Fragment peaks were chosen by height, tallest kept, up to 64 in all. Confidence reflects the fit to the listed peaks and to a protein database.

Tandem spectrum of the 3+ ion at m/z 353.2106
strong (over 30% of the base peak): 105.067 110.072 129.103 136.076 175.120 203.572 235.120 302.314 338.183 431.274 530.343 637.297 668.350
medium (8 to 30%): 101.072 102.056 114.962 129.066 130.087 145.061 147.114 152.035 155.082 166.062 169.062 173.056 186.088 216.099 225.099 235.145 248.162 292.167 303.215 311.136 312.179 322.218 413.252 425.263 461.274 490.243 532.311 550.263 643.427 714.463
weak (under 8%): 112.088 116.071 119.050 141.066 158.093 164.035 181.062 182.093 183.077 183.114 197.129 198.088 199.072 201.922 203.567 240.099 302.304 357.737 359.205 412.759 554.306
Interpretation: SQQALVQKR
Chance of being right: 99%
Calculated monoisotopic mass: 1056.6040 Da
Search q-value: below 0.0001
Order not shown by the fragments: S1-Q2
Ion assignments: immonium Q 101.072, immonium R-NH3 112.088, y1-NH3 158.093, y1 175.120, b2-H2O 198.088, b2-NH3 199.072, b2 216.099, y2 303.215, y5 2+ 322.218, y6 2+ 357.737, y7-NH3 2+ 413.252, y3 431.274, y4 530.343, y5 643.427, y6 714.463

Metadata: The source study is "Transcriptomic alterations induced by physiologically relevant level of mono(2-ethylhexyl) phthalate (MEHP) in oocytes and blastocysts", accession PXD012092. Taxon: Bos taurus. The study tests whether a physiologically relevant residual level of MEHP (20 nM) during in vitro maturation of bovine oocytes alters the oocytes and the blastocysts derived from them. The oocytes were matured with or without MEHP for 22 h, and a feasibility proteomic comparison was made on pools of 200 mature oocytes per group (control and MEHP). Recorded for this sample: material: in vitro matured oocytes (pool of 200). Protein cleavage by trypsin. Note that the instrument was Q Exactive.